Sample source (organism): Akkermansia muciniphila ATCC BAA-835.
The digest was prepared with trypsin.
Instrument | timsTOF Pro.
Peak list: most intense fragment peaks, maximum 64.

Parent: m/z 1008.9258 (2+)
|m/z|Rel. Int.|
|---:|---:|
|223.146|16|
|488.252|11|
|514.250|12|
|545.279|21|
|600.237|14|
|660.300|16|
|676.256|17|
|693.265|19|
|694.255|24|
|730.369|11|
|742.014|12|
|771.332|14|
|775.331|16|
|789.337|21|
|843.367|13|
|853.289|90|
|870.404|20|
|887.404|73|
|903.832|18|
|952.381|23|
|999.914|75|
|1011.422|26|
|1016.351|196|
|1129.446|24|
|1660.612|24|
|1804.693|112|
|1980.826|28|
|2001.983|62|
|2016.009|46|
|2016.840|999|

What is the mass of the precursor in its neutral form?
It comes to 2015.837 Da, via (m/z − 1.00728) × 2.

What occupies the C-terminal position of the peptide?
Arginine, symbol R.

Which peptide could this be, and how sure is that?
LVGSMGDDIIYC(cam)C(cam)ENDR, 99%

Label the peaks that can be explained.
488.252 is b5, 545.279 is b6, 660.300 is b7, 693.265 is y5, 775.331 is b8, 853.289 is y6, 870.404 is b9-18, 952.381 is y16^2, 999.914 is parent-18^2, 1016.351 is y7, 1129.446 is y8, 1660.612 is y13, 1804.693 is y15, 2016.840 is parent

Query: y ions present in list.
y5, y6, y7, y8, y13, y15 and y16.